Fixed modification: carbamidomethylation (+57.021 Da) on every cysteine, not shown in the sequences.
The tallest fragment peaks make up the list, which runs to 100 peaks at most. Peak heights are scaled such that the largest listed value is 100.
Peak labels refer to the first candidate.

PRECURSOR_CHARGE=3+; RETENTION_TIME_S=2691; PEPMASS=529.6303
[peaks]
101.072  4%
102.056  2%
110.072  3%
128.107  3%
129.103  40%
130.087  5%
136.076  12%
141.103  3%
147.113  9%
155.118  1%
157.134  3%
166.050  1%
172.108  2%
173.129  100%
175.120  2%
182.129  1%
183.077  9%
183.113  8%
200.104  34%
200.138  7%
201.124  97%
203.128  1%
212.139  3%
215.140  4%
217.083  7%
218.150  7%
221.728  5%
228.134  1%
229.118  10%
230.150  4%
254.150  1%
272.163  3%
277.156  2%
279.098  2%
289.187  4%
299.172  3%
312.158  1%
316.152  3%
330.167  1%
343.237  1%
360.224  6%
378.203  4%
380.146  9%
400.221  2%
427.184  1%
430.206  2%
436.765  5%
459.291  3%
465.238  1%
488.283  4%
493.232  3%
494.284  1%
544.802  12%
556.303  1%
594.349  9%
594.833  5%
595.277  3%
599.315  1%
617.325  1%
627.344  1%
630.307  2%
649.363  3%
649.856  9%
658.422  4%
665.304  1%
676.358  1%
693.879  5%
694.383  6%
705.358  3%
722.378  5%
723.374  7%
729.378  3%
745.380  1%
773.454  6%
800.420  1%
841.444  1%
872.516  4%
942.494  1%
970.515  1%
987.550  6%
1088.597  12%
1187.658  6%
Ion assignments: immonium Q at 101.072; y1-H2O at 129.103; y1-NH3 at 130.087; y1 at 147.113; int AQ-CO at 172.108; a2 at 173.129; b2-H2O at 183.113; int AQ at 200.104; y2-H2O at 200.138; b2 at 201.124; int TD at 217.083; y2 at 218.150; int QV at 228.134; y5 2+ at 230.150; b3-H2O at 254.150; b3 at 272.163; y3 at 289.187; int AQV at 299.172; int VTD at 316.152; y4 at 360.224; b4 at 400.221; y9 2+ at 436.765; y5 at 459.291; y10 2+ at 494.284; y11 2+ at 544.802; y13-H2O 2+ at 649.363; b13 2+ at 649.856; y7 at 658.422; b14-H2O 2+ at 676.358; y14 2+ at 693.879; y14 2+ isotope at 694.383; y8 at 773.454; y9 at 872.516; y10-NH3 at 970.515; y10 at 987.550; y11 at 1088.597; y12 at 1187.658
Possible sequences:
1. SLAQVTDVDKAVAAAK (99%)
PTMs: none | Molecular formula: C68H119N19O24 | Theoretical neutral mass: 1585.8675 Da | Precursor mass error: +1.0 ppm | Share of listed intensity explained: 76% | Protein: Cytosolic 10-formyltetrahydrofolate dehydrogenase (ALDH1L1, O75891) | Protein's organism: Homo sapiens | Neutral mass: 1585.869 Da | Order taken from the database: S1-L2, K10-A11

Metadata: Material from Homo sapiens was analysed. Conditions of this sample: material: liver tissue; method: LC-MS/MS, Q Exactive HF. Tandem mass spectra were obtained by HCD.